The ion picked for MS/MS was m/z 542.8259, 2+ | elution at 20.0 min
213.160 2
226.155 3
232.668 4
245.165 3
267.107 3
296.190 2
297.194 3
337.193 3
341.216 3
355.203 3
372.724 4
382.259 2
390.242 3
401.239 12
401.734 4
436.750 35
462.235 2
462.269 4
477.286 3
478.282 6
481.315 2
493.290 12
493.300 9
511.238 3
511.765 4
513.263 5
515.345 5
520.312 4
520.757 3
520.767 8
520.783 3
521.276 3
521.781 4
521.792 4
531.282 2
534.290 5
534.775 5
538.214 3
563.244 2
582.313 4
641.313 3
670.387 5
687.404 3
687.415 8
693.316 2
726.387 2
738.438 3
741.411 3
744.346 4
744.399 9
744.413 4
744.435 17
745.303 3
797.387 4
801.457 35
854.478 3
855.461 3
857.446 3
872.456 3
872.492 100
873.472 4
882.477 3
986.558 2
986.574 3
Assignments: 390.242 (y(3)); 477.286 (y(4)); 687.415 (y(6)); 744.435 (y(7)); 372.724 (y(7)++); 801.457 (y(8)); 401.239 (y(8)++); 872.492 (y(9)); 436.750 (y(9)++); 493.290 (y(10)++); 213.160 (b(2)); 341.216 (b(4)); 670.387 (y(6)-NH3); 854.478 (y(9)-H2O); 855.461 (y(9)-NH3)
Candidates:
1) VIAGGPISSRK - almost certain
Formula: C47H85N15O14 | Source protein: Pyruvate kinase (NEF87_004534, A0ABY6HXJ5) | Residues: 152-162 | Organism: Candidatus Lokiarchaeum | Precursor neutral mass: 1083.637 Da

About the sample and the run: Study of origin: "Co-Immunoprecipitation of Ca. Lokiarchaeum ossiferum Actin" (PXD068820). Sample source (organism): Candidatus Lokiarchaeum ossiferum. Conditions of this sample: material: formaldehyde-crosslinked cell lysate; treatment: IgG beads (control); extract: immunoprecipitation, on-bead digest. The sample was digested using trypsin. Analysis was carried out on timsTOF HT.